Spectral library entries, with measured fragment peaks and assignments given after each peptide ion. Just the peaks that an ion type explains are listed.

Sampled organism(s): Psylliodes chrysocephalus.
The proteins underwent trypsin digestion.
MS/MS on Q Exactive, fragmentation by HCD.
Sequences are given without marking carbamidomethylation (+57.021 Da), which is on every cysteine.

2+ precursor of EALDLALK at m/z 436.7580
```text
84.081;3 [Imm-K-NH3]
86.097;100 [Imm-L/I]
102.056;3 [a1]
129.103;9 [y1-H2O]
130.086;5 [y1-NH3]
147.113;15 [y1]
173.092;7 [a2]
183.076;7 [b2-H2O]
201.087;3 [b2]
260.196;11 [y2]
296.159;4 [b3-H2O]
300.154;6 [ALD internal]
331.234;9 [y3]
411.188;5 [b4-H2O]
444.317;8 [y4]
559.346;14 [y5]
672.427;4 [y6]
```
Certainty: secure